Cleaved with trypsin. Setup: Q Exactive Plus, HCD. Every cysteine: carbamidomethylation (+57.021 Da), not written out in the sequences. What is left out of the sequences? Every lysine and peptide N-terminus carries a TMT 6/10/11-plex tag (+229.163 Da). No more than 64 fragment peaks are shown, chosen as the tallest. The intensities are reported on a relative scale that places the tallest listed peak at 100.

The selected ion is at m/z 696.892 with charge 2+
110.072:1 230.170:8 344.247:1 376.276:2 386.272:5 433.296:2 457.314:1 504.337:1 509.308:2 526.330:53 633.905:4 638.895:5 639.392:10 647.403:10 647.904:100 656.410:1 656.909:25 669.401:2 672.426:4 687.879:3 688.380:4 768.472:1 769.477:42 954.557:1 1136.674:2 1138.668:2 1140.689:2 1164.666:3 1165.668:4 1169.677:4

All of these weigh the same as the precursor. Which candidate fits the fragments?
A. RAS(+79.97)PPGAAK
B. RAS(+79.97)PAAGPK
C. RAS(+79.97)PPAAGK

C
Per candidate, the matched b and y ions number 5 for A, 5 for B and 7 for C.

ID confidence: 99%
Fragment ions: [(230.170, "cleaved tag"), (376.276, "y1"), (386.272, "b1"), (433.296, "y2"), (457.314, "b2"), (504.337, "y3"), (526.330, "b3-H3PO4"), (647.904, "prec-H3PO4++"), (672.426, "y5"), (687.879, "prec-H2O++"), (688.380, "prec-NH3++"), (769.477, "y6")]